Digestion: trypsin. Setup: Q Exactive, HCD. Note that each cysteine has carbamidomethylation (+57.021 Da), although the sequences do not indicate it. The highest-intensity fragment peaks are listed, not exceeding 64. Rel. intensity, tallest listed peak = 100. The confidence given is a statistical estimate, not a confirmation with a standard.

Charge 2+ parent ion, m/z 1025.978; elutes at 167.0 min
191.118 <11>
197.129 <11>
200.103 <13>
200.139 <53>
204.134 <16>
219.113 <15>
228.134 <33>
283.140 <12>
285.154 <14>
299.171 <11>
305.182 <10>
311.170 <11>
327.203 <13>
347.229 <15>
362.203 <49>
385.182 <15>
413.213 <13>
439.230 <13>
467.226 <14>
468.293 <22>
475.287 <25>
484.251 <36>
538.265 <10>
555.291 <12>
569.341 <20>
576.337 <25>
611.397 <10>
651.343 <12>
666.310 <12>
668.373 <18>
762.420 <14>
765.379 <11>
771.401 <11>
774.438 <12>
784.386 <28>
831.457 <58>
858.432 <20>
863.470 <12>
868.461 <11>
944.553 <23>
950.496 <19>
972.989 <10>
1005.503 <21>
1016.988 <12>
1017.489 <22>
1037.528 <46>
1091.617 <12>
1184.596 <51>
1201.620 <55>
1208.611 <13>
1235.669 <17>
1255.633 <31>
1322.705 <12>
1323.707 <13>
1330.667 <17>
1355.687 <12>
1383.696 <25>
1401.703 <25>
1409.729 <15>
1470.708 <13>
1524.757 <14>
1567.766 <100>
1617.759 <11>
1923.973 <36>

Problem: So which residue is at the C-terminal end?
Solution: The residue is lysine (K).

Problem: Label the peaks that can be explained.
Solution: {"204.13": "y2 +GK", "305.18": "y3 +T", "362.20": "y4 +G", "475.29": "y5 +L", "576.34": "y6 +T", "762.42": "y7 +W", "863.47": "y8 +T", "950.50": "y9 +S", "1037.53": "y10 +S", "1184.60": "y11 +F", "1255.63": "y12 +A", "1383.70": "y13 +Q", "1617.76": "y15 +SM(+15.99)", "219.11": "b2 +AF", "191.12": "a2"}

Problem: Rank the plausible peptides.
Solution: AFTNSM(+15.99)QAFSSTWTLGTGK
Assignment confidence: 0.99
Another precursor seems to contribute: VGQQAPDFTATAVVDQEFK, 2+, precursor 1026.01. Ions: b3 285.15, b4 413.21, b5 484.25, y5 666.31, y6 765.38, y11 1208.61, y12 1355.69, y13 1470.71, y14 1567.77